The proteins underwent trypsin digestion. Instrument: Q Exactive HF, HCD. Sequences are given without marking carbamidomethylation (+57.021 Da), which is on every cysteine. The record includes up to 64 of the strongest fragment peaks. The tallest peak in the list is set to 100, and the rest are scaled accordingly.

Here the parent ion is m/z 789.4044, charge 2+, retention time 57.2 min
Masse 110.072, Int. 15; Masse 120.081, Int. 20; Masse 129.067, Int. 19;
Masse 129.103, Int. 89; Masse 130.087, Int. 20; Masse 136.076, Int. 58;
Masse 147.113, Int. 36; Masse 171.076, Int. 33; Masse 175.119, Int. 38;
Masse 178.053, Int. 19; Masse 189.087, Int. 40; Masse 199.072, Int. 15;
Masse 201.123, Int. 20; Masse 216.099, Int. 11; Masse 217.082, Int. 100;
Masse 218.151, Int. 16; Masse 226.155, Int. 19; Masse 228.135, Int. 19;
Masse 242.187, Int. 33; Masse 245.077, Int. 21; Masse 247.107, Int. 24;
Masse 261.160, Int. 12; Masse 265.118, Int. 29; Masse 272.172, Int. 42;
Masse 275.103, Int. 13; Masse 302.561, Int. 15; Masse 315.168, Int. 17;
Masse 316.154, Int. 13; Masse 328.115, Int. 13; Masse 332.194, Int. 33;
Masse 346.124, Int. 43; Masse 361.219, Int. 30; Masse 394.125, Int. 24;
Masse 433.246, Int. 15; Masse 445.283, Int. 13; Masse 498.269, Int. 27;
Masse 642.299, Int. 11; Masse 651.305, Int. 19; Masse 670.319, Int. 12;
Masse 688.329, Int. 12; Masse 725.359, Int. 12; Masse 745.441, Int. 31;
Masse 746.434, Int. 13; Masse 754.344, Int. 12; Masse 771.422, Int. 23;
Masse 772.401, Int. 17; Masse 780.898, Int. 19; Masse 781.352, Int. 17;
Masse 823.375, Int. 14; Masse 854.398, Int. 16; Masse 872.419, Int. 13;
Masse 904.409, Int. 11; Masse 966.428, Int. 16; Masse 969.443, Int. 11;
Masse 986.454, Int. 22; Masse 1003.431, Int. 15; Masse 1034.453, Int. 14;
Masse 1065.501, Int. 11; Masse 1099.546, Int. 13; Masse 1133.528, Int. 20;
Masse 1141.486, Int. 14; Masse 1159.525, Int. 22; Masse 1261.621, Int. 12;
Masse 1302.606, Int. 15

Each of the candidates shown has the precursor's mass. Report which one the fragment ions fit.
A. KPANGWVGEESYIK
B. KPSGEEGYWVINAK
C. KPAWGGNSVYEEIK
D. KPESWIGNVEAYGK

The answer is B, KPSGEEGYWVINAK. The matched b and y ions number 3 for A, 8 for B, 3 for C and 3 for D.

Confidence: 99%
Ion assignments:
ion	m/z
y(1)	147.113
y(2)	218.151
y(3)	332.194
y(4)	445.283
y(13)++	725.359
b(2)	226.155
b(9)	1034.453
b(10)	1133.528
y(1)-H2O	129.103
y(1)-NH3	130.087
y(2)-NH3	201.123
y(3)-NH3	315.168
p-NH3++	780.898
Y immonium	136.076